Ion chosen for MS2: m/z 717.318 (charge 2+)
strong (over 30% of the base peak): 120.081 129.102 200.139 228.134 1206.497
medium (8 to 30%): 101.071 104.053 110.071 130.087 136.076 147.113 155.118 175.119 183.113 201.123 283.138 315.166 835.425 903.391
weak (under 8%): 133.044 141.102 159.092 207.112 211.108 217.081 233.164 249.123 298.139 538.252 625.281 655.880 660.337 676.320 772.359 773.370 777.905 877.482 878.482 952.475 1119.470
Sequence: NLSSEMFSEFDK
Posterior probability: 0.99
Monoisotopic mass: 1432.6180 Da
Matched intensity: 66%
Backbone bonds with an ion: 6 of 11
Source protein: Prolactin (PRL, P01236)
Location: 59-70
Observed mass: 1432.621 Da
Cleavage: one end was not made by the enzyme
Residues the ladder does not order: N1-L2, S4-E5, M6-F7, E9-D11
Peak identities: imm. M = 104.053, imm. F = 120.081, y1-H2O = 129.102, y1-NH3 = 130.087, y1 = 147.113, int. LS-H2O = 183.113, a2 = 200.139, int. LS = 201.123, b2-NH3 = 211.108, int. SE = 217.081, b2 = 228.134, b3-NH3 = 298.139, b3 = 315.166, y4 = 538.252, y5 = 625.281, y7 = 903.391, y9 = 1119.470, y10 = 1206.497

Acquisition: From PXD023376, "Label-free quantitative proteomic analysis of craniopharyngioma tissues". The biological material was derived from Homo sapiens. Conditions of this sample: material: tumor tissue; clinical group: adamantinomatous craniopharyngioma. The proteins underwent trypsin digestion. Run on Q Exactive Plus, fragmented with HCD.